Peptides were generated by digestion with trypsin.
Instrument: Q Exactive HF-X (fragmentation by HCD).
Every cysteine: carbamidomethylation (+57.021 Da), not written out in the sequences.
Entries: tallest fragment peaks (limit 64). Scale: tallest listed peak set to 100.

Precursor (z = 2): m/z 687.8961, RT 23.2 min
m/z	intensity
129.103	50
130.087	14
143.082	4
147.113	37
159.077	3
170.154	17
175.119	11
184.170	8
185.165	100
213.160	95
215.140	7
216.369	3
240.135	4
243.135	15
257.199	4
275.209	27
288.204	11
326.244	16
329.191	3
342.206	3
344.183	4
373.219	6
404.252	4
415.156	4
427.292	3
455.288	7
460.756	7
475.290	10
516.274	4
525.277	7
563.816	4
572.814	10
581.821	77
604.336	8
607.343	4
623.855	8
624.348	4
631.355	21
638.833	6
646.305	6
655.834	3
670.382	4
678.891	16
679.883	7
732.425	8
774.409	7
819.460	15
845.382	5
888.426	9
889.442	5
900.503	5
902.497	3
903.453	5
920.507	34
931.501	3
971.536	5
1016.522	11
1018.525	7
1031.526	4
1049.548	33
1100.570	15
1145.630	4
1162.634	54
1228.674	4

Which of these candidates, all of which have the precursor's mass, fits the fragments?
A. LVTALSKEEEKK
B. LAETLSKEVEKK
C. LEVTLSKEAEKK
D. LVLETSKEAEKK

It is D, LVLETSKEAEKK.

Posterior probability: 99%
Matched peaks: 129.103 [y1-H2O]; 130.087 [y1-NH3]; 147.113 [y1]; 185.165 [a2]; 213.160 [b2]; 215.140 [internal-LE-CO]; 243.135 [internal-LE]; 257.199 [y2-H2O]; 275.209 [y2]; 326.244 [b3]; 344.183 [internal-LET]; 404.252 [y3]; 427.292 [a4]; 455.288 [b4]; 460.756 [y8++]; 475.290 [y4]; 516.274 [y9-H2O++]; 525.277 [y9++]; 572.814 [y10-H2O++]; 581.821 [y10++]; 604.336 [y5]; 631.355 [y11++]; 678.891 [precursor-H2O++]; 732.425 [y6]; 819.460 [y7]; 900.503 [b8]; 902.497 [y8-H2O]; 920.507 [y8]; 971.536 [b9]; 1049.548 [y9]; 1162.634 [y10]; 1228.674 [b11]